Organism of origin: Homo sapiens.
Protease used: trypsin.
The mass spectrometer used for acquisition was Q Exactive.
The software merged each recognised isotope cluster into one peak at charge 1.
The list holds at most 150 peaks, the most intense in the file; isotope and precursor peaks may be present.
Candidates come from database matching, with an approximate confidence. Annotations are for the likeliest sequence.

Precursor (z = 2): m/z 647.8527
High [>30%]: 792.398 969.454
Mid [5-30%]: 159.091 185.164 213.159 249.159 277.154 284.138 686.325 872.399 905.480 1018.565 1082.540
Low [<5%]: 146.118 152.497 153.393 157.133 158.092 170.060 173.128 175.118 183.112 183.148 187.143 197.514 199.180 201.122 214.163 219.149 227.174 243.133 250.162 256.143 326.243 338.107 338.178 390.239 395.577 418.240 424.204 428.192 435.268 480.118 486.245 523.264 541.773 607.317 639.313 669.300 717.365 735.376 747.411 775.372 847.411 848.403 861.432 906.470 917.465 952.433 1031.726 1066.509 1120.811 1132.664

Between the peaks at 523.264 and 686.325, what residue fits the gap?
The spacing of 163.061 matches tyrosine (Y), whose residue mass is 163.063.

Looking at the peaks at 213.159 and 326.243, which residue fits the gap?
The distance between the peaks is 113.084, which fits the residue mass of leucine or isoleucine (L/I), 113.084.

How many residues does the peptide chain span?
10 residues in total.

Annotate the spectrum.
175.118 = y1 +R; 338.178 = y2 +Y; 523.264 = y4 +NA; 686.325 = y5 +Y; 872.399 = y6 +W; 969.454 = y7 +P; 1082.540 = y8 +L; 541.773 = y8++; 213.159 = b2 +VL; 326.243 = b3 +L; 158.092 = y1-NH3; 669.300 = y5-NH3; 428.192 = y6-NH3++; 952.433 = y7-NH3; 185.164 = a2; 199.180 = int(LL-CO); 227.174 = int(LL); 256.143 = int(PW-CO); 284.138 = int(PW); 159.091 = imm. W; 214.163 = b2 iso1

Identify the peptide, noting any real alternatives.
1. VLLPWYNAYR: 99%

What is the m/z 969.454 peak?
The peak at m/z 969.454 belongs to y7, i.e. the last 7 residues (PWYNAYR), charge 1+.